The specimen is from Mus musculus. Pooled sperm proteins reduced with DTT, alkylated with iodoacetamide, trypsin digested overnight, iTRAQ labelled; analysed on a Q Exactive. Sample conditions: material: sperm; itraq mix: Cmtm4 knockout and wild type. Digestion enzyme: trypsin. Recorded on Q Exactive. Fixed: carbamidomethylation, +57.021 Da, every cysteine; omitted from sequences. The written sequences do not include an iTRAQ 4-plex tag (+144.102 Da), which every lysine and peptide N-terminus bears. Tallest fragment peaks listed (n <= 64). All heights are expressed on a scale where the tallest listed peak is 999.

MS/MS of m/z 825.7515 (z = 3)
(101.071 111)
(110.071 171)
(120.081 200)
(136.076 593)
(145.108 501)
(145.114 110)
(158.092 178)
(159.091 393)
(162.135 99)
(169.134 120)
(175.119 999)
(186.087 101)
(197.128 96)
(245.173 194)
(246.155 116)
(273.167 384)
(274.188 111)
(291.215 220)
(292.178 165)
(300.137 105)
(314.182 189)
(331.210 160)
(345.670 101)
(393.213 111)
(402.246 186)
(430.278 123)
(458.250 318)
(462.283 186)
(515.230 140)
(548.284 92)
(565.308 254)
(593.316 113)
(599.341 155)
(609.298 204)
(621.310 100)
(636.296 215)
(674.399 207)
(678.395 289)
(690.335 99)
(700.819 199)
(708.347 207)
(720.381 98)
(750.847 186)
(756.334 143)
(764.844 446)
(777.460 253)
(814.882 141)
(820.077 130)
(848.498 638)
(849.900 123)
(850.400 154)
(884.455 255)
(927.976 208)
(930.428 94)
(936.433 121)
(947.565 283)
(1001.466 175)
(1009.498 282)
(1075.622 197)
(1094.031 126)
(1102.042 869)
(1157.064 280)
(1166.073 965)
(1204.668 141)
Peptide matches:
- QGQYSPMAIEEQVAVIYAGVR with a sodium ion in place of a proton (+21.982 Da) (unlocalised)	good
From protein: ATP synthase F(1) complex subunit alpha, mitochondrial (Atp5f1a, Q03265); Protein positions: 473-493
Annotation: 101.07 = Q immonium | 136.08 = Y immonium | 145.11 = cleaved tag | 158.09 = y1-NH3 | 175.12 = y1 | 186.09 = int(GQ) | 245.17 = a1 | 273.17 = b1 | 274.19 = y2 | 300.14 = int(PMA) | 314.18 = y3-NH3 | 331.21 = y3 | 402.25 = y4 | 458.25 = b3 | 548.28 = y5-NH3 | 565.31 = y5 | 593.32 = a4 | 621.31 = b4 | 678.40 = y6 | 690.34 = b5-H2O | 708.35 = b5 | 777.46 = y7 | 820.08 = parent-NH3 3+ | 848.50 = y8 | 884.46 = y16 2+ | 927.98 = y17 2+ | 936.43 = b7 | 947.57 = y9 | 1009.50 = y18 2+ | 1075.62 = y10 | 1102.04 = y20 2+ | 1204.67 = y11